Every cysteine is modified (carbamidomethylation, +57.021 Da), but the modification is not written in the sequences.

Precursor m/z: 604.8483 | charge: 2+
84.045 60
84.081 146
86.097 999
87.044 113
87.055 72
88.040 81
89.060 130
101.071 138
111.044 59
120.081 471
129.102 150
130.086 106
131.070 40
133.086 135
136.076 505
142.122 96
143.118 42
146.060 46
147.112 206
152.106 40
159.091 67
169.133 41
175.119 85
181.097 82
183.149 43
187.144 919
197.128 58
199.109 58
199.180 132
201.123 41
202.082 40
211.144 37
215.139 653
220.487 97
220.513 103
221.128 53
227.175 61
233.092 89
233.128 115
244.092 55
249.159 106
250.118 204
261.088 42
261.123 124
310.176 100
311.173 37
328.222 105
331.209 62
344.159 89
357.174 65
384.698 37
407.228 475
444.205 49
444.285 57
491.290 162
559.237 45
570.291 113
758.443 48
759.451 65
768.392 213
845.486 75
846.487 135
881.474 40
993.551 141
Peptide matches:
1. TLIIPTYPYK - very strong, 99%
Modified residues: none
Formula: C60H93N11O15
Backbone bonds with an ion: 7 of 9
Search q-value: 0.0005
Measured neutral mass: 1207.682 Da
Fragment ions:
84.08,imm. K-NH3
86.10,imm. L/I
129.10,y1-H2O
130.09,y1-NH3
136.08,imm. Y
147.11,y1
181.10,int. PT-H2O
183.15,int. IP-CO
187.14,a2
197.13,b2-H2O
199.11,int. PT
199.18,int. LI-CO
211.14,int. IP
215.14,b2
227.18,int. LI
233.13,int. YP-CO
261.12,int. YP
310.18,y2
328.22,b3
384.70,y6²⁺
407.23,y3
570.29,y4
768.39,y6
881.47,y7

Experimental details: The sample is from Plasmodium falciparum 3D7. Interaction partners of the Plasmodium falciparum RING-box protein Rbx1 were identified by Myc-Trap immunoprecipitation from parasites episomally expressing myc-tagged PfRbx1. Wild type D10 parasites processed the same way served as the control, with three experiments each. Conditions of this sample: genotype: episomal PfRbx1-myc expression; treatment: Myc-Trap immunoprecipitation; extract: anti-Myc immunoprecipitate eluate. Enzyme used for proteolysis: trypsin. These are HCD spectra acquired on Q Exactive HF.